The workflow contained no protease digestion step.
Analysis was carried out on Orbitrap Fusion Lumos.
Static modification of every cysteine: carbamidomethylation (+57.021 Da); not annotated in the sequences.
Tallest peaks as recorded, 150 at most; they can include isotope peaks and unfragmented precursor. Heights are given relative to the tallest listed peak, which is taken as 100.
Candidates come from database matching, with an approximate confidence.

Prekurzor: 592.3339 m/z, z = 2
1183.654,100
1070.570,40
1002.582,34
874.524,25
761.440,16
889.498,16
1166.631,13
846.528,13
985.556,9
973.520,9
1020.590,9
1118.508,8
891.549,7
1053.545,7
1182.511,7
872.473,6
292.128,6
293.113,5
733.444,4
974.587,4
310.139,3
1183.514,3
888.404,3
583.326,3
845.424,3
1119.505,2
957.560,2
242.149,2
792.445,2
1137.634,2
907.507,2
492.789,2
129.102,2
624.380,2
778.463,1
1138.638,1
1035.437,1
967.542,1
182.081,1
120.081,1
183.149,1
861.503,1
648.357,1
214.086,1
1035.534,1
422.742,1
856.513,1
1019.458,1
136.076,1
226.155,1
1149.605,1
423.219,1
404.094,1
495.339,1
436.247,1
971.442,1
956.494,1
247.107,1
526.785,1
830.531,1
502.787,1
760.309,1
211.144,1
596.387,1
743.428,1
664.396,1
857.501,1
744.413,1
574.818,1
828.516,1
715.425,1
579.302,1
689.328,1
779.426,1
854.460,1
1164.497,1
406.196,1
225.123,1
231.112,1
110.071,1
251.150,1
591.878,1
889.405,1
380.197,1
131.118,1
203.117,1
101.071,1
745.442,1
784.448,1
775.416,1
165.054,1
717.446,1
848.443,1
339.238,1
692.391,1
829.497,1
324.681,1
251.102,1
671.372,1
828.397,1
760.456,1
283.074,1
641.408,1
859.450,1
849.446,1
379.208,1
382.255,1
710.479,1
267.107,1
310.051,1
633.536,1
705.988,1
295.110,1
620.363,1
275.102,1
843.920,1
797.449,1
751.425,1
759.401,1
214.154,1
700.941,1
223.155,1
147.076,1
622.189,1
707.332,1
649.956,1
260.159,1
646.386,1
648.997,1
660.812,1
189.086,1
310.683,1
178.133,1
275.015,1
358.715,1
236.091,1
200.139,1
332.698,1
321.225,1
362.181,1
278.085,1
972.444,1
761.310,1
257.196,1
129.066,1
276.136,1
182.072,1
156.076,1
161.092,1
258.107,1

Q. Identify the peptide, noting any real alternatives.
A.
1) LPKREHLQY (99%)

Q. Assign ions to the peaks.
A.
101.071 → imm(Q)
110.071 → imm(H)
136.076 → imm(Y)
182.081 → y1
183.149 → a2
211.144 → b2
214.154 → internal LQ-CO
223.155 → internal HL-CO
226.155 → internal PK
242.149 → internal LQ
251.150 → internal HL
267.107 → internal EH
292.128 → y2-H2O
293.113 → y2-NH3
310.139 → y2
321.225 → b3-H2O
339.238 → b3
379.208 → internal HLQ
382.255 → internal PKR
406.196 → y3-NH3
423.219 → y3
492.789 → b8-H2O++
495.339 → b4
526.785 → y8-H2O++
583.326 → p-H2O++
596.387 → a5
624.380 → b5
648.357 → internal PKREH
689.328 → y5
733.444 → a6
743.428 → b6-H2O
744.413 → b6-NH3
761.440 → b6
828.397 → y6-NH3
845.424 → y6
846.528 → a7
856.513 → b7-H2O
857.501 → b7-NH3
874.524 → b7
956.494 → y7-NH3
973.520 → y7
974.587 → a8
985.556 → b8-NH3
1002.582 → b8
1053.545 → y8-NH3
1070.570 → y8
1183.654 → p